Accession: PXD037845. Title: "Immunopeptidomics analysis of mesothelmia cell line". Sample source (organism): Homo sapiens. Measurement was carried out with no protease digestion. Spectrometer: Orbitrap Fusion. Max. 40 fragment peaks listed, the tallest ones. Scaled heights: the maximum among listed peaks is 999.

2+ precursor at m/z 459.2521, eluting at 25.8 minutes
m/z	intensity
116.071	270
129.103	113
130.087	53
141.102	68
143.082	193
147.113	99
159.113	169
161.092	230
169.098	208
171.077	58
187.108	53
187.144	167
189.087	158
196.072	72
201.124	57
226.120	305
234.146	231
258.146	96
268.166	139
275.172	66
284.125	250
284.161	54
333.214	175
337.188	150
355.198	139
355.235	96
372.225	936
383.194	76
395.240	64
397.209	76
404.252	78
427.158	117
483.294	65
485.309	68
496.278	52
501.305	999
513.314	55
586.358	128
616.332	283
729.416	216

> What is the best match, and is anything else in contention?
STIDPAVSK, 0.99

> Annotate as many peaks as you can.
129.103 = y1-H2O | 130.087 = y1-NH3 | 147.113 = y1 | 161.092 = a2 | 171.077 = b2-H2O | 189.087 = b2 | 234.146 = y2 | 258.146 = internal-AVS | 268.166 = internal-PAV | 284.125 = internal-DPA | 284.161 = b3-H2O | 333.214 = y3 | 355.198 = internal-PAVS | 383.194 = internal-DPAV | 397.209 = internal-IDPA | 404.252 = y4 | 483.294 = y5-H2O | 501.305 = y5 | 616.332 = y6 | 729.416 = y7

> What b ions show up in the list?
b2.

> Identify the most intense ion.
You are looking at y5 at m/z 501.305, which corresponds to the last 5 residues (PAVSK), charge 1+.